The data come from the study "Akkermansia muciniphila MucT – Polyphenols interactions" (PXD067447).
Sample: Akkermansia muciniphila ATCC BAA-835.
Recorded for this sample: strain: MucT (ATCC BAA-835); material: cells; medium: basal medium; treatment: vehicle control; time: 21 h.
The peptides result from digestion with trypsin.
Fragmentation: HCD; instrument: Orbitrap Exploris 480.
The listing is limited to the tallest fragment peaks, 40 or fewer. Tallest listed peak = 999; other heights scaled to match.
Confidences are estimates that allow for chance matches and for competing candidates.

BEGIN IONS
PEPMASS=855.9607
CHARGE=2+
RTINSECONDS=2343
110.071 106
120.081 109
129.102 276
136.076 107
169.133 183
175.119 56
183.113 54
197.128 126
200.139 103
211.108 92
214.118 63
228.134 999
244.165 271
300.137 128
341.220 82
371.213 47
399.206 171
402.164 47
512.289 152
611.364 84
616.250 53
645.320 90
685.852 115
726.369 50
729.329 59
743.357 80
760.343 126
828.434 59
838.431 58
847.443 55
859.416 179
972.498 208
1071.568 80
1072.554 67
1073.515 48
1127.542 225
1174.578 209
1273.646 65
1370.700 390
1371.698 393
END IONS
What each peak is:
244.165	y2 +PK
645.320	y6
760.343	y7 +D
859.416	y8 +V
972.498	y9 +L
1071.568	y10 +V
1174.578	y11 +C
1273.646	y12 +V
1370.700	y13 +P
685.852	y13++
228.134	b2 +LN
341.220	b3 +I
129.102	y1-H2O
211.108	b2-NH3
200.139	a2
847.443	p-NH3++
169.133	int(PV-CO)
197.128	int(PV)
300.137	int(PVC)
399.206	int(PVCV)
402.164	int(DTNA)
512.289	int(PVCVL)
1371.698	y13 iso1
Proposed peptide: LNIPVCVLVDTNADPK (99%)
Monoisotopic mass: 1709.9022 Da
Error: +2.7 ppm
Protein's organism: Akkermansia muciniphila
Residues whose order the peaks leave open: L1-N2, T11-D14, P15-K16